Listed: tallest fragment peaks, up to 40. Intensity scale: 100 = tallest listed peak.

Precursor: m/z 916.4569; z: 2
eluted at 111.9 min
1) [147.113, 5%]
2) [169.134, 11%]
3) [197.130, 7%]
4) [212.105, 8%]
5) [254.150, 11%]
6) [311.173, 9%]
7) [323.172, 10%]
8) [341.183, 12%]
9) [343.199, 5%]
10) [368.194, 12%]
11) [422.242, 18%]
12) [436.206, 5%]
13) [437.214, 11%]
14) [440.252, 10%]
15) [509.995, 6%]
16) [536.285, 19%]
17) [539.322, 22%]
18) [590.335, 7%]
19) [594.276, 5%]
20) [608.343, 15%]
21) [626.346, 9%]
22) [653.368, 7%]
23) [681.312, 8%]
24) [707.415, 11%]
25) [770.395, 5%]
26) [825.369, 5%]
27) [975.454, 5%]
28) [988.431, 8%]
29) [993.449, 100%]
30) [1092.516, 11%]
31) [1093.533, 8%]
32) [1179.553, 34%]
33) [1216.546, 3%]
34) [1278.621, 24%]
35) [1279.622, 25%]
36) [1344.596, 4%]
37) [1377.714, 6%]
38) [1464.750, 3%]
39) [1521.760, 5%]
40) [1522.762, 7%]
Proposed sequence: [Carbamyl]-APVGSVVSVPSQSSASSDK
Confidence: 0.99
PTMs: carbamylation on the N-terminus | Elemental formula: C75H126N22O31 | Calculated monoisotopic mass: 1830.8959 Da | Precursor error: +1.8 ppm | Bond coverage: 11 of 18 | Protein match: Arf-GAP domain and FG repeat-containing protein 1 (AGFG1, P52594) | Location: 355-373 | Neutral mass: 1830.899 Da | Order not fixed by the main ion series: A1-P2, S5-V6, P10-Q12, S14-A15, S16-D18
Peak identities:
147.113: y1
436.206: y4
594.276: y6
681.312: y7
993.449: y10
1092.516: y11
1179.553: y12
1278.621: y13
1521.760: y16
212.105: b2
311.173: b3
368.194: b4
653.368: b7
975.454: y10-H2O
437.214: b5-H2O
536.285: b6-H2O
169.134: int. PV-CO
197.130: int. PV
254.150: int. PVG
341.183: int. PVGS
343.199: int. VGSV
440.252: int. PVGSV
539.322: int. PVGSVV
1279.622: y13 iso1
1522.762: y16 iso1

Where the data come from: Species: Homo sapiens. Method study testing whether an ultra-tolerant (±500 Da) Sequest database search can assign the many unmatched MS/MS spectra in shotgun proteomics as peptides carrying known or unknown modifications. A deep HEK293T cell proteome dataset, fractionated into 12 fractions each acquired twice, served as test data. The sample: strain: HEK293T; material: cells; method: Q Exactive, data-dependent MS/MS. The protease here was trypsin. Frag. method: HCD.